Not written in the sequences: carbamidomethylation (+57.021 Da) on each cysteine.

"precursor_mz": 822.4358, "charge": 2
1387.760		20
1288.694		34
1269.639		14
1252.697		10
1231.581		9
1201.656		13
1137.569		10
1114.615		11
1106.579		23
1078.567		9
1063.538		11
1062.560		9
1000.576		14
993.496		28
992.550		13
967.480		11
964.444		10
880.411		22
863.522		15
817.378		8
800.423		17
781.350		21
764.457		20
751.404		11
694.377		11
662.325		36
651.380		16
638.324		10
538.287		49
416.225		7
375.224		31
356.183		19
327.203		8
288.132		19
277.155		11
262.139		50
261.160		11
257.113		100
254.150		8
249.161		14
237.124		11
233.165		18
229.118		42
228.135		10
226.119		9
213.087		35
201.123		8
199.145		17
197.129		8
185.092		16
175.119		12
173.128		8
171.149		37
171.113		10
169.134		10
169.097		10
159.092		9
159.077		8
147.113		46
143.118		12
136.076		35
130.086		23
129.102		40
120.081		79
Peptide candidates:
1. (+26)-TEVSSNHVLIYLDK (moderate, 75%)
Neutral mass: 1642.857 Da
Marked peaks:
- 129.102: y1-H2O
- 130.086: y1-NH3
- 136.076: immonium Y
- 147.113: y1
- 229.118: a2
- 249.161: internal IY-CO
- 257.113: b2
- 262.139: y2
- 277.155: internal IY
- 356.183: b3
- 375.224: y3
- 538.287: y4
- 651.380: y5
- 694.377: y12++
- 764.457: y6
- 781.350: b7
- 863.522: y7
- 880.411: b8
- 993.496: b9
- 1000.576: y8
- 1106.579: b10
- 1114.615: y9
- 1201.656: y10
- 1269.639: b11
- 1288.694: y11
- 1387.760: y12

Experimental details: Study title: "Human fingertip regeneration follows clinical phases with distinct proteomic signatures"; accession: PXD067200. Organism: Homo sapiens. Sample details: material: wound fluid; clinical group: fingertip amputation wound; treatment: silicone finger cap. Proteolysis: trypsin. The instrument used was Q Exactive HF.